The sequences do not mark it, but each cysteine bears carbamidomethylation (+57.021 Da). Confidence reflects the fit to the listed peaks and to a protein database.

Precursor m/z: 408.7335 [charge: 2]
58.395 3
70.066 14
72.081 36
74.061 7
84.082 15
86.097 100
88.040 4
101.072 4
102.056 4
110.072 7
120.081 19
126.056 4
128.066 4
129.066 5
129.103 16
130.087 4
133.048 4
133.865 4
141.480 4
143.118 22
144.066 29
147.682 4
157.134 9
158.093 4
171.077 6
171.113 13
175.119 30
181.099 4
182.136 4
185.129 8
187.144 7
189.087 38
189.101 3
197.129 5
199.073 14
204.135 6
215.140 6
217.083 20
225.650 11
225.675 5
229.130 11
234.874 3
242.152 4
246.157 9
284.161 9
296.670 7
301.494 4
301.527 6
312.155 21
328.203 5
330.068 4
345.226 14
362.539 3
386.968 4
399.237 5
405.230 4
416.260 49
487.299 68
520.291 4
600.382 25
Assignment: DTLAAVAR [confident]
Modified residues: none
Monoisotopic mass: 815.4501 Da
Error: +2.9 ppm
Matched intensity: 70%
Bond coverage: 6 of 7
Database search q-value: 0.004
Protein match: Pyruvate dehydrogenase (Acetyl-transferring) E1 component subunit alpha (pdhA, A0ABY6IHU1)
Taxon: Streptomyces peucetius
Measured neutral mass: 815.452 Da
Peak labels:
72.081	Imm-V
74.061	Imm-T
86.097	Imm-L/I
88.040	a1
143.118	internal AV-CO
157.134	internal LA-CO
158.093	y1-NH3
171.113	internal AV
175.119	y1
185.129	internal LA
187.144	internal TL-CO
189.087	a2
197.129	internal TL-H2O
199.073	b2-H2O
215.140	internal TL
217.083	b2
229.130	y2-NH3
242.152	internal AAV
246.157	y2
312.155	b3-H2O
328.203	y3-NH3
345.226	y3
399.237	y4-NH3
416.260	y4
487.299	y5
600.382	y6

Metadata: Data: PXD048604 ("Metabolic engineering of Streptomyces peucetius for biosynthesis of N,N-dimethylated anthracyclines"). The sample material stems from Streptomyces peucetius subsp. caesius. Protease used: trypsin. Instrument = Q Exactive HF; fragmentation = HCD.